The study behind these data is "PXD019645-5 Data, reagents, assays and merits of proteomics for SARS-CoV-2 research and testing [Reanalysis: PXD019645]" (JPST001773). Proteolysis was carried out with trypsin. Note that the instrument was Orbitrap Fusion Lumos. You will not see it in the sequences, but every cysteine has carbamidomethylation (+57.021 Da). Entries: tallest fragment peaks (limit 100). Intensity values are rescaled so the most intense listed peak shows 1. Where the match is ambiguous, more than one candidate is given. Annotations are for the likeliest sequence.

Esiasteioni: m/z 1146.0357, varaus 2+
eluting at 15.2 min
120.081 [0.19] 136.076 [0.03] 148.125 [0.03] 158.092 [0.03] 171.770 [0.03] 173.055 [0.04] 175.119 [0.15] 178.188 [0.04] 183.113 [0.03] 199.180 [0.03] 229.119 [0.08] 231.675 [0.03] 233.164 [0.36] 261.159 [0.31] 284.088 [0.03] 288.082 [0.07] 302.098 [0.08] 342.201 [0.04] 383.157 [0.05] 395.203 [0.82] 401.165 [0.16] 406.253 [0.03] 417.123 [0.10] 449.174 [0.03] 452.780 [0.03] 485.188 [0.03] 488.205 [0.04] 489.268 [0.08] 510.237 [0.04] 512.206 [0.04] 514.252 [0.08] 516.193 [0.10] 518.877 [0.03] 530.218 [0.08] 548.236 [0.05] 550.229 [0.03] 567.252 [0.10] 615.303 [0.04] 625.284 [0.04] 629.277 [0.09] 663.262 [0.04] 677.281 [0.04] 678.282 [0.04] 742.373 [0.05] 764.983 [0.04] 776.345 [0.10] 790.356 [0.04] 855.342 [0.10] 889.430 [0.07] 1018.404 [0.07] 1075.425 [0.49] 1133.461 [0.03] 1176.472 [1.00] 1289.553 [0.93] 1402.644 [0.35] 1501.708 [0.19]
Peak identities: 175.119 y1 +R | 395.203 y3 +GY | 567.252 y5 +GD | 855.342 y7 +CQ | 1018.404 y8 +Y | 1075.425 y9 +G | 1176.472 y10 +T | 1289.553 y11 +I | 1402.644 y12 +I | 1501.708 y13 +V | 261.159 b2 +FL | 489.268 b4 +LD | 790.356 b7 +GDE | 889.430 b8 +V | 158.092 y1-NH3 | 550.229 y5-NH3 | 678.282 y6-NH3 | 233.164 a2 | 173.055 int. DG | 229.119 int. LD | 284.088 int. GDE-H2O | 288.082 int. DGD | 302.098 int. GDE | 342.201 int. LLD | 401.165 int. LDGD | 417.123 int. DGDE | 120.081 imm(F) | 136.076 imm(Y)
Proposed sequence: FLLDGDEVIITGYCQGDGYR (near certain, 99%)
Modifications: only the fixed ones
Calculated mass: 2290.0576 Da
Precursor error: -0.3 ppm
Explained intensity: 83%
Cleavages seen: 12 of 19
Precursor neutral mass: 2290.057 Da
Stretches of unproven order: F1-L2, L3-D4, G5-E7, C14-Q15, G16-D17, G18-Y19